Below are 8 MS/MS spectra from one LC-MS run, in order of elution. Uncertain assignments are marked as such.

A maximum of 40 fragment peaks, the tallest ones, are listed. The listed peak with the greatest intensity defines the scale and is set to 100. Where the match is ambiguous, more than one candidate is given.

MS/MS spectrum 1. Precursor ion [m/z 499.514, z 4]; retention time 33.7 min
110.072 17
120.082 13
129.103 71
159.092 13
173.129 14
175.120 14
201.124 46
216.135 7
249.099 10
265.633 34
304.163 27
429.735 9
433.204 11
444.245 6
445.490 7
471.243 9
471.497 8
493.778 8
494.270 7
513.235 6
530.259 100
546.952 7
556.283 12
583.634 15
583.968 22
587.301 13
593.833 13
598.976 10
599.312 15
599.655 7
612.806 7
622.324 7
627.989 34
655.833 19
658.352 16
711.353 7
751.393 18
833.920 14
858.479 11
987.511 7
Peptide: LSKDIQHWESLKPEER
Probability correct: 0.99
Elemental formula: C88H139N25O28
Theoretical neutral mass: 1994.0221 Da
Peak annotations: 175.120 y1 | 304.163 y2 | 433.204 y3 | 530.259 y4 | 265.633 y4 2+ | 658.352 y5 | 858.479 y7 | 429.735 y7 2+ | 987.511 y8 | 587.301 y9 2+ | 655.833 y10 2+ | 833.920 y13 2+ | 556.283 y13 3+ | 598.976 y14 3+ | 627.989 y15 3+ | 471.243 y15 4+ | 201.124 b2 | 444.245 b4 | 612.806 b10 2+ | 513.235 y4-NH3 | 711.353 y11-NH3 2+ | 173.129 a2 | 216.135 internal-SK | 110.072 immonium H | 159.092 immonium W | 471.497 y15 4+ isotope | 599.312 y14 3+ isotope

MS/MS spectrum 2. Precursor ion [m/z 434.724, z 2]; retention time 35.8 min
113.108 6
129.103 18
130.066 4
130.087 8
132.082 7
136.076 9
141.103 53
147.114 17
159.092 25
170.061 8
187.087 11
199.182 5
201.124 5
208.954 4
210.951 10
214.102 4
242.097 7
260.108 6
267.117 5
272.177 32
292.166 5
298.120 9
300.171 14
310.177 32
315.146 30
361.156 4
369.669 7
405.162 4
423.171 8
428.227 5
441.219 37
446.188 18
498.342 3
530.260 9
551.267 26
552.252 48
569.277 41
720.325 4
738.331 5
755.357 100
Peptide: IWQMYK
Probability correct: 0.99
Elemental formula: C42H61N9O9S
Theoretical neutral mass: 867.4313 Da
Peak annotations: 147.114 y1 | 310.177 y2 | 441.219 y3 | 569.277 y4 | 755.357 y5 | 300.171 b2 | 428.227 b3 | 129.103 y1-H2O | 130.087 y1-NH3 | 292.166 y2-H2O | 551.267 y4-H2O | 552.252 y4-NH3 | 738.331 y5-NH3 | 369.669 y5-NH3 2+ | 272.177 a2 | 260.108 internal-QM | 315.146 internal-WQ | 423.171 internal-QMY | 446.188 internal-WQM | 136.076 immonium Y | 159.092 immonium W

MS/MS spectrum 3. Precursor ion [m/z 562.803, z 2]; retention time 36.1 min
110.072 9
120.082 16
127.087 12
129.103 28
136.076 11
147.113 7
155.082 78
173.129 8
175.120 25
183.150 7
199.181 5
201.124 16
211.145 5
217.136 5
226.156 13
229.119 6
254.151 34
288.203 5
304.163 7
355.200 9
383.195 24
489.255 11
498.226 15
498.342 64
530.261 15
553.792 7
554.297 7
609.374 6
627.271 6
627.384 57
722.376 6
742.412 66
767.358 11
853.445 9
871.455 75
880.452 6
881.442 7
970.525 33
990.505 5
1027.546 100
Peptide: PGVEDEPLLR
Probability correct: 0.99
Elemental formula: C49H81N13O17
Theoretical neutral mass: 1123.5873 Da
Peak annotations: 175.120 y1 | 288.203 y2 | 498.342 y4 | 627.384 y5 | 742.412 y6 | 871.455 y7 | 970.525 y8 | 1027.546 y9 | 155.082 b2 | 254.151 b3 | 383.195 b4 | 498.226 b5 | 609.374 y5-H2O | 853.445 y7-H2O | 127.087 a2 | 226.156 a3 | 355.200 a4 | 553.792 precursor-H2O 2+ | 183.150 internal-PL-CO | 201.124 internal-VE-CO | 211.145 internal-PL | 229.119 internal-VE | 554.297 precursor-H2O 2+ isotope

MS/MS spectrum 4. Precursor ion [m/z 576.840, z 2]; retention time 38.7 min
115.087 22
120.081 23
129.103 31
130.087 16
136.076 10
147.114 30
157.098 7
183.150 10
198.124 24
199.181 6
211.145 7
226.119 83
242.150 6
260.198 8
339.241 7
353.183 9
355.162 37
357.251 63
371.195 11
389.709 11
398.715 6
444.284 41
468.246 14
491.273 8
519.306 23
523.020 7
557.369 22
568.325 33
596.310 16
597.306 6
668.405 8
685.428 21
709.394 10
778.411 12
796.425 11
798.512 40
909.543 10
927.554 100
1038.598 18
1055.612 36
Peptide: PQQ(deam)LQLSPLK
Probability correct: 0.90
Elemental formula: C52H89N13O16
Theoretical neutral mass: 1151.6550 Da
Peak annotations: 147.114 y1 | 260.198 y2 | 357.251 y3 | 444.284 y4 | 557.369 y5 | 685.428 y6 | 798.512 y7 | 927.554 y8 | 1055.612 y9 | 226.119 b2 | 355.162 b3 | 468.246 b4 | 596.310 b5 | 709.394 b6 | 796.425 b7 | 129.103 y1-H2O | 130.087 y1-NH3 | 339.241 y3-H2O | 668.405 y6-NH3 | 909.543 y8-H2O | 1038.598 y9-NH3 | 519.306 y9-H2O 2+ | 778.411 b7-H2O | 198.124 a2 | 568.325 precursor-NH3 2+ | 183.150 internal-PL-CO | 211.145 internal-PL | 242.150 internal-LQ | 371.195 internal-QQ(deam)L

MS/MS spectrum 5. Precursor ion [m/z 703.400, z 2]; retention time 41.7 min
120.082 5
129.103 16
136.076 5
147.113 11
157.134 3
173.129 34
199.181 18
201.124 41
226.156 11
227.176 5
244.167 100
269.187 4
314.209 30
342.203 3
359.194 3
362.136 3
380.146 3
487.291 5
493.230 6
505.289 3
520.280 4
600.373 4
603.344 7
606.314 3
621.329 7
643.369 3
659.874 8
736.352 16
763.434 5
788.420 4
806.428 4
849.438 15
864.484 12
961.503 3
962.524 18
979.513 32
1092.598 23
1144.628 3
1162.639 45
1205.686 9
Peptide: SLLIDTYIKDPK
Probability correct: 0.99
Elemental formula: C65H108N14O20
Theoretical neutral mass: 1404.7864 Da
Peak annotations: 147.113 y1 | 244.167 y2 | 359.194 y3 | 487.291 y4 | 600.373 y5 | 763.434 y6 | 864.484 y7 | 979.513 y8 | 1092.598 y9 | 1205.686 y10 | 603.344 y10 2+ | 201.124 b2 | 314.209 b3 | 643.369 b6 | 806.428 b7 | 1162.639 b10 | 129.103 y1-H2O | 226.156 y2-H2O | 961.503 y8-H2O | 788.420 b7-H2O | 1144.628 b10-H2O | 173.129 a2 | 199.181 internal-LL-CO | 227.176 internal-LL | 342.203 internal-LID | 362.136 internal-DTY-H2O | 380.146 internal-DTY | 493.230 internal-IDTY | 520.280 internal-YIKD | 136.076 immonium Y

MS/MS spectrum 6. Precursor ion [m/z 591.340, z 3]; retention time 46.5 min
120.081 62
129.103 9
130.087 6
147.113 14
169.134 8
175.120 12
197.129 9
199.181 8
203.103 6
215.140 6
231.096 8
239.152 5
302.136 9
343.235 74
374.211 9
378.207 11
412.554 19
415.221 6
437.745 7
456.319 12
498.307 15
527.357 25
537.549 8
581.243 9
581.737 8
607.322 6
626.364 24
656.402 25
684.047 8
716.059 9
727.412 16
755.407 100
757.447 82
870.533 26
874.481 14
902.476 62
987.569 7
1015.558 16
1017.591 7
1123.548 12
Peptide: VRIEQEFLTEALPVK
Probability correct: 0.99
Elemental formula: C81H134N20O24
Theoretical neutral mass: 1770.9880 Da
Peak annotations: 147.113 y1 | 343.235 y3 | 456.319 y4 | 527.357 y5 | 656.402 y6 | 757.447 y7 | 870.533 y8 | 498.307 b4 | 626.364 b5 | 755.407 b6 | 378.207 b6 2+ | 902.476 b7 | 1015.558 b8 | 129.103 y1-H2O | 130.087 y1-NH3 | 239.152 b2-NH3 | 727.412 a6 | 874.481 a7 | 987.569 a8 | 169.134 internal-PV-CO | 197.129 internal-PV | 203.103 internal-TE-CO | 215.140 internal-LT | 231.096 internal-TE | 302.136 internal-TEA | 415.221 internal-LTEA | 120.081 immonium F

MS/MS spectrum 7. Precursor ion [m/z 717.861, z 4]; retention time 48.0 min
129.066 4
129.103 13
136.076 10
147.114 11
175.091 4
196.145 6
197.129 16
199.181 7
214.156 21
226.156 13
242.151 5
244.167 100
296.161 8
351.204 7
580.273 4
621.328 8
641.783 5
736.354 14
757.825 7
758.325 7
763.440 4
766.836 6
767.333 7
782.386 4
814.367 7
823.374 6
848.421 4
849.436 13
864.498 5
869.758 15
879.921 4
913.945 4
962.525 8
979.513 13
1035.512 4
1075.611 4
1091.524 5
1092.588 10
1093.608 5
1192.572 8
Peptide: QIAMENIHSEM(ox)YSLLIDTYIKDPK
Probability correct: 0.75
Other possibilities: QIAM(ox)ENIHSEMYSLLIDTYIKDPK - 0.15
Same sequence; the site is what is uncertain.
Peak annotations (top candidate): 147.114 y1 | 244.167 y2 | 763.440 y6 | 979.513 y8 | 1092.588 y9 | 242.151 b2 | 129.103 y1-H2O | 226.156 y2-H2O | 296.161 b3-NH3 | 782.386 b7-H2O | 641.783 b11-H2O 2+ | 766.836 b13-H2O 2+ | 823.374 b14-H2O 2+ | 879.921 b15-H2O 2+ | 214.156 a2 | 136.076 immonium Y | 767.333 b13-H2O 2+ isotope

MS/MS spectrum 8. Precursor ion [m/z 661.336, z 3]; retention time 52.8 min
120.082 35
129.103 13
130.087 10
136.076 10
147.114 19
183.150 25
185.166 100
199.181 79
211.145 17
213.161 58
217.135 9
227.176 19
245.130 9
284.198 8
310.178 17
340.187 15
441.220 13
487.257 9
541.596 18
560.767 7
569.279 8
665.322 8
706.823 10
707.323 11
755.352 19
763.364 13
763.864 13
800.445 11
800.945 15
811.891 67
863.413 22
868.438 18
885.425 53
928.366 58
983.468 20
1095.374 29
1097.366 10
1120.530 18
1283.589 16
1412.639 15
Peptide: VIFPIEYHDIWQMYK
Probability correct: 0.99
Elemental formula: C97H136N20O23S
Theoretical neutral mass: 1980.9808 Da
Peak annotations: 147.114 y1 | 310.178 y2 | 441.220 y3 | 569.279 y4 | 755.352 y5 | 868.438 y6 | 983.468 y7 | 1120.530 y8 | 560.767 y8 2+ | 1283.589 y9 | 1412.639 y10 | 706.823 y10 2+ | 763.364 y11 2+ | 811.891 y12 2+ | 541.596 y12 3+ | 885.425 y13 2+ | 213.161 b2 | 129.103 y1-H2O | 130.087 y1-NH3 | 185.166 a2 | 183.150 internal-PI-CO | 211.145 internal-PI | 217.135 internal-FP-CO | 245.130 internal-FP | 340.187 internal-PIE | 487.257 internal-FPIE | 120.082 immonium F | 136.076 immonium Y | 707.323 y10 2+ isotope | 763.864 y11 2+ isotope

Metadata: Taxon: Homo sapiens. Fragmentation by HCD.